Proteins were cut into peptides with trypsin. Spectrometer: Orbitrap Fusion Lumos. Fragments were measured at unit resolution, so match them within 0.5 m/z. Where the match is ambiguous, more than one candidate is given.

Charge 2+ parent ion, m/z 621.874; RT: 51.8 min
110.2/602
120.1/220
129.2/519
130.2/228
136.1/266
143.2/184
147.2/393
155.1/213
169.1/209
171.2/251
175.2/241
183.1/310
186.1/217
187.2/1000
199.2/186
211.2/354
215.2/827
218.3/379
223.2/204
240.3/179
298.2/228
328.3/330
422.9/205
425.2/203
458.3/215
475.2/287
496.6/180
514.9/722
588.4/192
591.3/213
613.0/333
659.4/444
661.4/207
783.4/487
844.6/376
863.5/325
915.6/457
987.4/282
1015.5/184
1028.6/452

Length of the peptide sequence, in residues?
Its length is 12 residues.

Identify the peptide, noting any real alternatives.
TLLAK(+57.02)AIAGEAK, probable

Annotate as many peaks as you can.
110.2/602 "?"
120.1/220 "?"
129.2/519 "y1-H2O"
130.2/228 "?"
136.1/266 "?"
143.2/184 "?"
147.2/393 "y1"
155.1/213 "?"
169.1/209 "?"
171.2/251 "?"
175.2/241 "?"
183.1/310 "?"
186.1/217 "?"
187.2/1000 "a2"
199.2/186 "?"
211.2/354 "?"
215.2/827 "b2"
218.3/379 "y2"
223.2/204 "?"
240.3/179 "?"
298.2/228 "?"
328.3/330 "b3"
422.9/205 "y8^2"
425.2/203 "?"
458.3/215 "y5-NH3 or y9^2"
475.2/287 "y5"
496.6/180 "?"
514.9/722 "y10^2"
588.4/192 "y6"
591.3/213 "?"
613.0/333 "parent-H2O^2"
659.4/444 "y7"
661.4/207 "?"
783.4/487 "?"
844.6/376 "y8"
863.5/325 "?"
915.6/457 "y9"
987.4/282 "?"
1015.5/184 "?"
1028.6/452 "y10"